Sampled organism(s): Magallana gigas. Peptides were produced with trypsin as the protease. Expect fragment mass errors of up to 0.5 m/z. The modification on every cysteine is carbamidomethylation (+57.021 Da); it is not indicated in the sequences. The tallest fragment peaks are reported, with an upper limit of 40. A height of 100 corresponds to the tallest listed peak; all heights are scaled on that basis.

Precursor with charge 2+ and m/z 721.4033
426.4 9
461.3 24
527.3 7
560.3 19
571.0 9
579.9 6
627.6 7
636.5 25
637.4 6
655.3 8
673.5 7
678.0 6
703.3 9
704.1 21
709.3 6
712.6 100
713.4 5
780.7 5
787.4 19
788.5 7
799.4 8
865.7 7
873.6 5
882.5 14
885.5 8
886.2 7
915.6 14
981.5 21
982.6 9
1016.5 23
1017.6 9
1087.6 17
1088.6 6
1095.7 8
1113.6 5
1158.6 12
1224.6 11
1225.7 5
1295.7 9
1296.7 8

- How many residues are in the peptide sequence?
  14 residues long.

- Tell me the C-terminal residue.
  K = lysine.

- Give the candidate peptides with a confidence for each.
  AVIAATQNIVNEAK
Est. probability: 0.99

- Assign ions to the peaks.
  m/z 426.4: b5
m/z 461.3: y4
m/z 527.3: b6
m/z 560.3: y5
m/z 571.0: y11-H2O++
m/z 579.9: y11++
m/z 636.5: y12++
m/z 673.5: y6
m/z 712.6: precursor-H2O++
m/z 787.4: y7
m/z 788.5: y7 isotope
m/z 882.5: b9
m/z 915.6: y8
m/z 981.5: b10
m/z 982.6: b10 isotope
m/z 1016.5: y9
m/z 1017.6: y9 isotope
m/z 1087.6: y10
m/z 1088.6: y10 isotope
m/z 1095.7: b11
m/z 1158.6: y11
m/z 1224.6: b12
m/z 1225.7: b12 isotope
m/z 1295.7: b13
m/z 1296.7: b13 isotope

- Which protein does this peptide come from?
  Protein G7c (CGI_10009100, K1PCK5), residues 280 to 293 (other genes whose proteins hold it: 2).